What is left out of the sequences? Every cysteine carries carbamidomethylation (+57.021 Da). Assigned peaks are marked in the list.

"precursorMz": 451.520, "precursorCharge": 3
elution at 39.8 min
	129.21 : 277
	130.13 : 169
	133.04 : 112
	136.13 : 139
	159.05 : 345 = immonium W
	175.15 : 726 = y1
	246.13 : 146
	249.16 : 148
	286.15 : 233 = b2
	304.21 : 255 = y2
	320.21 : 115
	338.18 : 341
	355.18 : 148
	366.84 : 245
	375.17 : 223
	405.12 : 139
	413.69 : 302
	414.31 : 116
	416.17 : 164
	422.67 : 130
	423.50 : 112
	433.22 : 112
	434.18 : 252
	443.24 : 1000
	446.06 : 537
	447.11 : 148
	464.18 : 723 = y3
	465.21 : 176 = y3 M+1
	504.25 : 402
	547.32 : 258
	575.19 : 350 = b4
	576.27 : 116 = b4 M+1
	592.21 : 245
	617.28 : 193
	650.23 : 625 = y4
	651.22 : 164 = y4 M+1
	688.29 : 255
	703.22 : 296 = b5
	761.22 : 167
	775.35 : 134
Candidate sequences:
1. RECEQWCER, 99%
Elemental formula: C53H81N19O19S2
Monoisotopic mass: 1351.5398 Da
Matched intensity: 37%
Cleavages seen: 6 of 8
Protein match: Dead end protein homolog 1 (Dnd1, Q6VY05)
Measured neutral mass: 1351.538 Da

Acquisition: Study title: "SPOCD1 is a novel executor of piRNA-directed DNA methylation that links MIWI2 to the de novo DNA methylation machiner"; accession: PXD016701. This one is from Mus musculus. Sample details: material: foetal testis; time: embryonic day 16.5; genotype: Spocd1 HA-tagged (Spocd1HA/+); treatment: benzonase; extract: anti-HA immunoprecipitation. The peptides come from proteins digested with trypsin. Precursors were fragmented using HCD; instrument: Orbitrap Fusion Lumos. Fragment tolerance: 0.5 m/z.